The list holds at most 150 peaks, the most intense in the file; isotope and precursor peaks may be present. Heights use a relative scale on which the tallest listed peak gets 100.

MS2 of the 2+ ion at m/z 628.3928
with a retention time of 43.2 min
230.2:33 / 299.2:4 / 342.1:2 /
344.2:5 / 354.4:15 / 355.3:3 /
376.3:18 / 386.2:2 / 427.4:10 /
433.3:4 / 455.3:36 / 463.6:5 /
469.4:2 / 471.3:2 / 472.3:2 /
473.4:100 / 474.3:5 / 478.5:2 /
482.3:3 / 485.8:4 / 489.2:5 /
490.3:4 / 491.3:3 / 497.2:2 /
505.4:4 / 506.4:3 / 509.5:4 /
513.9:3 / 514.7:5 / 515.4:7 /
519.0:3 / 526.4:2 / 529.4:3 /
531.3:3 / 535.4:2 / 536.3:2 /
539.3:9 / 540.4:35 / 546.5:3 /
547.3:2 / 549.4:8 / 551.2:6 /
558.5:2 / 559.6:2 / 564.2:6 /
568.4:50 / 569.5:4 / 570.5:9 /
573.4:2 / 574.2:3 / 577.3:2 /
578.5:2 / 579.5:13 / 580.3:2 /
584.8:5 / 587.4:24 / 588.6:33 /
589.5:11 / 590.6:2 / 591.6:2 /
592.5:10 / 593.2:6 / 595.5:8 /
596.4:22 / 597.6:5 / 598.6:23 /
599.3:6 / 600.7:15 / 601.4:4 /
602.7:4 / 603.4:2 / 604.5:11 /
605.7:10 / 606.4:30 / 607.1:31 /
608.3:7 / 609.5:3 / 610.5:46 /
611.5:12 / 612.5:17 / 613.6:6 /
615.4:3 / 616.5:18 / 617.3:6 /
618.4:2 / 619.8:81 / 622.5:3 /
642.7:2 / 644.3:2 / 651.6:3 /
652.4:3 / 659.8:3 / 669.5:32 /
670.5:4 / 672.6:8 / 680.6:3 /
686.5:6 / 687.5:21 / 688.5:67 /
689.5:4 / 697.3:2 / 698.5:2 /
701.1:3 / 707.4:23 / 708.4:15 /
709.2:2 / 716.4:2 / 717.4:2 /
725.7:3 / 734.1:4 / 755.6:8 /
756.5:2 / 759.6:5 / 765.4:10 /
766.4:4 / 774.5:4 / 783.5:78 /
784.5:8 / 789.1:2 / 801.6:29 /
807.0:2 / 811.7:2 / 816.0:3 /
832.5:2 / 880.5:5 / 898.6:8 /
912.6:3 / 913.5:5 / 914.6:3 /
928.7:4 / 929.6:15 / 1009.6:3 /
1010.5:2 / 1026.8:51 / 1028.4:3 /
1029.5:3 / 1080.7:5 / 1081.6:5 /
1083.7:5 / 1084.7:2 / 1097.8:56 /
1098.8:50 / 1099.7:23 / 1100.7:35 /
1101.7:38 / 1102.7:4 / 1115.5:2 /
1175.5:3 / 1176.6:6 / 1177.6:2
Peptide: [TMT6plex]-PQITNPK[TMT6plex] - secure, 99%
Modifications: a TMT 6/10/11-plex tag on the N-terminus and a TMT 6/10/11-plex tag on K7 | Formula: C51[13C]8H100N12[15N]2O15 | Theoretical neutral mass: 1254.7702 Da | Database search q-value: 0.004 | From protein: WW domain-binding protein 11 (WBP11, Q9Y2W2) | Position in protein: 566-572 | Observed mass: 1254.771 Da | Order not fixed by the main ion series: none
Peaks accounted for: 376.3 (y_1) | 427.4 (a_2) | 455.3 (b_2) | 473.4 (y_2) | 474.3 (y_2 isotope) | 540.4 (a_3) | 568.4 (b_3) | 570.5 (y_3-NH3) | 587.4 (y_3) | 619.8 (parent-H2O 2+) | 652.4 (b_4-NH3) | 669.5 (b_4) | 688.5 (y_4) | 689.5 (y_4 isotope) | 765.4 (b_5-H2O) | 783.5 (b_5) | 801.6 (y_5) | 880.5 (b_6) | 912.6 (y_6-NH3) | 929.6 (y_6)

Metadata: Source organism: Homo sapiens. Sample details: run type: fraction series; strain: Jurkat; material: cells; health: T-cell acute lymphoblastic leukemia cell line; time: 4 hours; tmt channels: vehicle (DMSO) x3, ALV1 1 µM, ALV2 1 µM; fraction: 14. The sample was digested using trypsin. For these measurements the instrument was Orbitrap Fusion Lumos and fragmentation was done by CID. Fragment tolerance: 0.5 m/z.